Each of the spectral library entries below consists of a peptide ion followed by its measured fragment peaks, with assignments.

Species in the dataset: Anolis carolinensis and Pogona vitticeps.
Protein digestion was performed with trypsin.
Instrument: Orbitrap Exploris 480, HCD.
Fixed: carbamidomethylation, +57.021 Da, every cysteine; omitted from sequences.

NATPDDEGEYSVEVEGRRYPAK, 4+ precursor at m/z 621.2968
(110.072 | 14)
(127.087 | 15)
(129.103 | 50) [y1-H2O+]
(136.076 | 62) [imm Y]
(141.066 | 13)
(147.113 | 14) [y1+]
(155.083 | 14)
(158.093 | 35) [a2+]
(169.134 | 13)
(186.089 | 39) [b2+]
(187.072 | 13) [int EG]
(226.116 | 14)
(287.137 | 17) [b3+]
(328.117 | 26) [int PDD]
(538.306 | 17) [y9++]
(552.814 | 18)
(553.316 | 20)
(569.793 | 18)
(602.828 | 38) [y10++]
(613.047 | 14)
(615.045 | 19)
(615.192 | 23)
(615.325 | 20)
(616.180 | 14)
(616.468 | 22)
(618.477 | 13)
(618.614 | 38)
(618.758 | 43)
(618.901 | 69)
(619.042 | 41)
(619.185 | 13)
(631.834 | 18)
(652.364 | 40) [y11++]
(654.010 | 15)
(656.852 | 14)
(657.008 | 18)
(657.352 | 14)
(670.338 | 16)
(671.349 | 20)
(680.314 | 14)
(693.200 | 27)
(695.881 | 100) [y12++]
(696.037 | 15)
(697.365 | 23)
(698.327 | 35)
(700.201 | 25)
(700.362 | 37)
(703.370 | 18)
(716.393 | 15)
(716.897 | 19)
(732.682 | 67) [y19+++]
(768.896 | 13) [y13-NH3++]
(777.409 | 82) [y13++]
(806.396 | 17)
(841.937 | 21) [y14++]
(852.399 | 18)
(853.406 | 19)
(870.444 | 65) [y15++]
(934.963 | 22) [y16++]
(986.451 | 13)
(992.482 | 37) [y17++]
(1049.995 | 49) [y18++]
(1050.982 | 38)
(1105.629 | 19)
Est. probability: 99%